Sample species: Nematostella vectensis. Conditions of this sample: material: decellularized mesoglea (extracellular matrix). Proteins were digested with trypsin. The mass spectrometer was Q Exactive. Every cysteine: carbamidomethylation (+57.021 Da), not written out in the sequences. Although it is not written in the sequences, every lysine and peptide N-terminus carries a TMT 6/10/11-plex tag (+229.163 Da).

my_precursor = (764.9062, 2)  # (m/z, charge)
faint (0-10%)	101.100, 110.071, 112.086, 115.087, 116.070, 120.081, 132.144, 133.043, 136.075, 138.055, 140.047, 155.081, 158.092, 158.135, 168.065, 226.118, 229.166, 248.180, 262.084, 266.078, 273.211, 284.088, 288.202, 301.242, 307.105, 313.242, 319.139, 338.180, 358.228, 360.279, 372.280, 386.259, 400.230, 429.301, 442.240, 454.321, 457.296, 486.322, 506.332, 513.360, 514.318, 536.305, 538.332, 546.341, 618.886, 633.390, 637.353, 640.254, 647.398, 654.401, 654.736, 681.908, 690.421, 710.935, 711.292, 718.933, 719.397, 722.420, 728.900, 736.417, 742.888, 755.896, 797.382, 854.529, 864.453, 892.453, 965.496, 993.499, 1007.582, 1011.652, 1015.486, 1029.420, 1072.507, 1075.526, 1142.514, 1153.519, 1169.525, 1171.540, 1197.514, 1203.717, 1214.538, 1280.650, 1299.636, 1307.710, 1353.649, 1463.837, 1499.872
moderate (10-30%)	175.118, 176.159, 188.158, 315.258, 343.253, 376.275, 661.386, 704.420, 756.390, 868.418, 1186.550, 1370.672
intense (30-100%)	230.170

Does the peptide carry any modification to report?
None.

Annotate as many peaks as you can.
230.170 [cleaved tag], 315.258 [a1], 1186.550 [y8], 343.253 [b1], 376.275 [y1], 868.418 [y5], 661.386 [b4], 756.390 [parent-NH3++], 797.382 [y4], 633.390 [a4], 457.296 [b2], 637.353 [y3], 536.305 [y2], 1072.507 [y7], 514.318 [b3], 892.453 [b6], 1015.486 [y6], 120.081 [imm. F], 133.043 [imm. C(cam)], 1169.525 [y8-NH3], 864.453 [a6], 755.896 [parent-H2O++], 319.139 [int(NGF)], 1153.519 [b8], 429.301 [a2], 486.322 [a3], 993.499 [b7]

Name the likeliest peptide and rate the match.
INGFACTCK (prob. 99%)